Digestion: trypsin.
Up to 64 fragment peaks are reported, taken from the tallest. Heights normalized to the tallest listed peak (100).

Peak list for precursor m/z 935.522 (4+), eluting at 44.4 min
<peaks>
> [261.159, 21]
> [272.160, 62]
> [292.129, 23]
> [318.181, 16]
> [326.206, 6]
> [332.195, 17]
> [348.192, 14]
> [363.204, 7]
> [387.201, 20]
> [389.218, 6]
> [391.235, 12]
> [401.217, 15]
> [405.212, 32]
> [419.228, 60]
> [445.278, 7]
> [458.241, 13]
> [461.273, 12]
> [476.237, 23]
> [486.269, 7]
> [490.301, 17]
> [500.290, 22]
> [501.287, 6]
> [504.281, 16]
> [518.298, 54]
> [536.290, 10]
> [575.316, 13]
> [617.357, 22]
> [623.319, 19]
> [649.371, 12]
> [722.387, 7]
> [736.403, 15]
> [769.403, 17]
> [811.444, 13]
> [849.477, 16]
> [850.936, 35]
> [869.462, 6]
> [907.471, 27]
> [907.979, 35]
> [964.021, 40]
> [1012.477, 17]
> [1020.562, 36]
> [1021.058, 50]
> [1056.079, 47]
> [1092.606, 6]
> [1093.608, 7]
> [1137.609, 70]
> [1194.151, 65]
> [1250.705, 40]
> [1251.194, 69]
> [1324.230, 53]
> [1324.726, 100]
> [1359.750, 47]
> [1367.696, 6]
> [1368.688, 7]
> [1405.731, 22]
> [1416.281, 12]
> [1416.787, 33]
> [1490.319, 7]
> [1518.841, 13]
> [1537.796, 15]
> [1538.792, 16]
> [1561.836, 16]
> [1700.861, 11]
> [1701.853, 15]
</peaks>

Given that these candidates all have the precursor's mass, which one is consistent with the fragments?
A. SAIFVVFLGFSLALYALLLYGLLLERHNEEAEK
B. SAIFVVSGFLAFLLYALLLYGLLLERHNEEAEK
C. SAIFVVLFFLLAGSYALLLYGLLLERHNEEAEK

Candidate B, SAIFVVSGFLAFLLYALLLYGLLLERHNEEAEK. Matched b and y ion counts: 18 for A, 23 for B and 17 for C.

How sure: 99%
Labelled peaks: y22++ isotope (1324.726), y19++ (1137.609), y20++ (1194.151), b3 (272.160), b4 (419.228), b5 (518.298), y22++ (1324.230), y17++ isotope (1021.058), y23++ (1359.750), y18++ (1056.079), y21++ (1250.705), y16++ (964.021), y17++ (1020.562), y14++ (850.936), y15++ isotope (907.979), y24++ isotope (1416.787), internal SGFL (405.212), y15++ (907.471), internal SGF (292.129), y4 (476.237), b5-H2O (500.290), b6 (617.357), internal IF (261.159), y13++ (769.403), internal AIF (332.195), y8 (1012.477), a5 (490.301), internal GFL (318.181), y27++ (1561.836), y13 isotope (1538.792), y14 isotope (1701.853), b4-H2O (401.217), y13 (1537.796), internal LYA (348.192), y24++ (1416.281), internal LLYA (461.273), a4 (391.235), y14 (1700.861), internal LERH (536.290), b11 isotope (1093.608), internal LAFL (445.278), y11 isotope (1368.688), b11 (1092.606), internal GFLA (389.218), y11 (1367.696)